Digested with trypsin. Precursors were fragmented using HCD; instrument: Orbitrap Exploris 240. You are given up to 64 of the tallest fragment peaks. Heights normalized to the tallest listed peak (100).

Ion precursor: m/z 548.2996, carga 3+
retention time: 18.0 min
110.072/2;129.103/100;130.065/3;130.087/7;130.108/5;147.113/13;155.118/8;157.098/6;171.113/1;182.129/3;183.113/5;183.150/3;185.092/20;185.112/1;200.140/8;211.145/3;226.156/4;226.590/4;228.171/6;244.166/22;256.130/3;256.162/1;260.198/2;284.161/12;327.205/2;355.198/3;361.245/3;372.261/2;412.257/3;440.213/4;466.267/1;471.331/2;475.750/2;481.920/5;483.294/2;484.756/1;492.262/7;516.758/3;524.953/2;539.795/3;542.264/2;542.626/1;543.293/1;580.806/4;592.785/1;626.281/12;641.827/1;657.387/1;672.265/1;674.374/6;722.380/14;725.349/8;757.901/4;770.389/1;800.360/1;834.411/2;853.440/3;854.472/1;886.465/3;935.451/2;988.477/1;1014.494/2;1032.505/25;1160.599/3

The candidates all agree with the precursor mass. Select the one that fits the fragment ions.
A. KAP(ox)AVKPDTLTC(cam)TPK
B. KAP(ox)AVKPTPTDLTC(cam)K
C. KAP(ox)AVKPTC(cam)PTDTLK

C, which is KAP(ox)AVKPTC(cam)PTDTLK.

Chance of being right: 85%
Assigned peaks:
147.113 → y(1)
260.198 → y(2)
361.245 → y(3)
674.374 → y(6)
834.411 → y(7)
935.451 → y(8)
1032.505 → y(9)
516.758 → y(9)++
1160.599 → y(10)
580.806 → y(10)++
722.380 → y(13)++
481.920 → y(13)+++
757.901 → y(14)++
200.140 → b(2)
157.098 → b(3)++
483.294 → b(5)
641.827 → b(12)++
129.103 → y(1)-H2O
130.087 → y(1)-NH3
1014.494 → y(9)-H2O
182.129 → b(2)-H2O
183.113 → b(2)-NH3
466.267 → b(5)-NH3
542.626 → p-NH3+++
256.130 → int(AP(ox)A)
284.161 → int(P(ox)AV)
327.205 → int(KPT)
355.198 → int(AP(ox)AV)
412.257 → int(P(ox)AVK)
672.265 → int(PTC(cam)PTD)
130.108 → y(1)-H2O isotope